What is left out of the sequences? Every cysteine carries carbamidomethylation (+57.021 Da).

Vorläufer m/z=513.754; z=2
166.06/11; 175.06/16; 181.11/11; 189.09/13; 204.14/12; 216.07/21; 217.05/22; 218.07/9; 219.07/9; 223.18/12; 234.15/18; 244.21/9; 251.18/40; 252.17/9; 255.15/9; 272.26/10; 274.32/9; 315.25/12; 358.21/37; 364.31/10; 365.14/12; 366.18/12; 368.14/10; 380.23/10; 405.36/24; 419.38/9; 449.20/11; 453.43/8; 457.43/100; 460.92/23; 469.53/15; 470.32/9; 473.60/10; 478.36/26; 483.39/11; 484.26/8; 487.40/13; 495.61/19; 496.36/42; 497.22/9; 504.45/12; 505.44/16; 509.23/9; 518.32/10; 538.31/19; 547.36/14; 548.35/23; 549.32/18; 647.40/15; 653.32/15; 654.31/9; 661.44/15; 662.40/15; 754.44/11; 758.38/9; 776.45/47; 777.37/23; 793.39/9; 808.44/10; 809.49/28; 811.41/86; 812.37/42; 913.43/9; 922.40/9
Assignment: LHEEWQGK
Match confidence: firm
Other contenders: -
Modified residues: none; Monoisotopic mass: 1025.4930 Da; Share of listed intensity explained: 26%; Cleavages seen: 5 of 7; Precursor neutral mass: 1025.493 Da
Ion assignments: y2 +GK 204.14; y4 +WQ 518.32; y5 +E 647.40; y6 +E 776.45; y7 +H 913.43; y7^2 457.43; b2 +LH 251.18; b3 +E 380.23; b4 +E 509.23; a2 223.18; y3-NH3 or y5-H2O^2 315.25; y6 iso1 777.37

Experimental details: Sample conditions: organism: enrichment culture (Acetobacterium wieringae and Comamonas sp.); material: cells; medium: H2/bicarbonate minimal medium; treatment: isoprene; time: 10 days. Proteins were subjected to digestion with trypsin. Run on Orbitrap Fusion Lumos, fragmented with HCD. Fragment masses are of low resolution, good to about 0.5 m/z.